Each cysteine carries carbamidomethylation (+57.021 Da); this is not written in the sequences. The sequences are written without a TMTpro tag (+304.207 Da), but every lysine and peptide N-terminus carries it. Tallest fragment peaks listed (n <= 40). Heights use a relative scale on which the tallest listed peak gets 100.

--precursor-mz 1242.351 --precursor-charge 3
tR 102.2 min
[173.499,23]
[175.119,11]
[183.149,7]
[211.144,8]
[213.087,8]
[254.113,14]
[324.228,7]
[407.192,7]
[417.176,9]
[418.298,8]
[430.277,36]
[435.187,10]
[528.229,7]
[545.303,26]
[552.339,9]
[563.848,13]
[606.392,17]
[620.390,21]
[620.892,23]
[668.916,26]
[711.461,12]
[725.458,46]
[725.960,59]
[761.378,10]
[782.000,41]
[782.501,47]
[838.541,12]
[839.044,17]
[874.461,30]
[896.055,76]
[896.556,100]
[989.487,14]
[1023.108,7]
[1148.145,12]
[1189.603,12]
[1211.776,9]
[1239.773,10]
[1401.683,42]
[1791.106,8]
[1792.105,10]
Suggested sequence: LERPLVNLPLLLDPSSYVPDTVDLTDDALAR
Conf.: firm
Modifications: only the fixed ones
Monoisotopic mass: 3724.0259 Da
Matched intensity: 89%
Neutral mass: 3724.031 Da
Residues the ladder does not order: E2-N7, P14-V18, P19-D20, T21-V22, T25-D26, A28-A30
Fragment annotation:
- 175.12: y1
- 183.15: PL-CO internal
- 211.14: PL internal
- 213.09: DP internal
- 324.23: LPL internal
- 418.30: b1
- 430.28: y4
- 435.19: PSSY internal
- 528.23: PDTVD internal
- 545.30: y5
- 552.34: PLLLD internal
- 563.85: b7++
- 620.39: b8++
- 620.89: b8++ 13C
- 668.92: b9++
- 725.46: b10++
- 725.96: b10++ 13C
- 761.38: y7
- 782.00: b11++
- 782.50: b11++ 13C
- 838.54: b12++
- 839.04: b12++ 13C
- 874.46: y8
- 896.06: b13++
- 896.56: b5-NH3
- 989.49: y9
- 1023.11: b16-NH3++
- 1189.60: y11
- 1211.78: a8
- 1239.77: b8
- 1401.68: y13
- 1791.11: b13
- 1792.11: b13 13C

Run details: The sample was prepared from Rattus norvegicus. The sample: material: whole brain. Digestion: trypsin. Fragmentation was carried out by HCD, with Orbitrap Fusion as the instrument.